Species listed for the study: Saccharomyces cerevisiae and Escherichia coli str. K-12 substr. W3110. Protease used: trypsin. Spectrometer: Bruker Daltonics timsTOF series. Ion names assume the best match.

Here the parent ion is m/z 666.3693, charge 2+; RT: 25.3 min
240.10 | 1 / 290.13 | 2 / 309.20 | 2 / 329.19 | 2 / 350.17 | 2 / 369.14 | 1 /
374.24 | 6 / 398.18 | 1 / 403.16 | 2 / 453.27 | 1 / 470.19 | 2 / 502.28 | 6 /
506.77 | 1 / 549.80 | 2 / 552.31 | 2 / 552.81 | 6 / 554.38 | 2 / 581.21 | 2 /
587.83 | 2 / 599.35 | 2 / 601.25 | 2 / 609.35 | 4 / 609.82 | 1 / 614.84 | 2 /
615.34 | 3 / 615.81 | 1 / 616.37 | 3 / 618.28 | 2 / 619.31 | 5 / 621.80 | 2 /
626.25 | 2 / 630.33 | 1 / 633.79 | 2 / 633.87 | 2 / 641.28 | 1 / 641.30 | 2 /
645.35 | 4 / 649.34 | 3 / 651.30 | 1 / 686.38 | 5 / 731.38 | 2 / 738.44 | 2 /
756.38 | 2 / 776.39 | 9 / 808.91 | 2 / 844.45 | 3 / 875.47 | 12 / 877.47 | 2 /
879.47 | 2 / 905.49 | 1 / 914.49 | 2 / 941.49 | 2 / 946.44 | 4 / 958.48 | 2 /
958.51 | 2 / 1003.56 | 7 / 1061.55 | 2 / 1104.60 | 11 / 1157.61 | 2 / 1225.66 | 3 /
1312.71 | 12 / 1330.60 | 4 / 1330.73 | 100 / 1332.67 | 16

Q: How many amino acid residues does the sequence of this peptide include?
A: The peptide is 12 residues long.

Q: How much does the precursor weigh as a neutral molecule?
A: That works out to 1330.724 Da: (m/z − 1.00728) × 2.

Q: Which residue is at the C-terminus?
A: Residue: lysine (K).

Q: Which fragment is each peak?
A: 374.24 -> y4, 616.37 -> y6, 776.39 -> y7, 875.47 -> y8, 1003.56 -> y9, 502.28 -> y9^2, 1104.60 -> y10, 552.81 -> y10^2, 609.35 -> y11^2, 958.51 -> b8, 599.35 -> y6-NH3

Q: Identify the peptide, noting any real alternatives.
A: NITKVC[Carbamidomethyl]LELGGK
P(correct): 0.99

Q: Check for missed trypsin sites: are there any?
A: The count is 1, after K4.

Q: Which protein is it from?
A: Lactaldehyde dehydrogenase (aldA, P25553, Escherichia coli), residues 244 to 255.

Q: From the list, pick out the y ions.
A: y4, y6, y7, y8, y9, y10 and y11.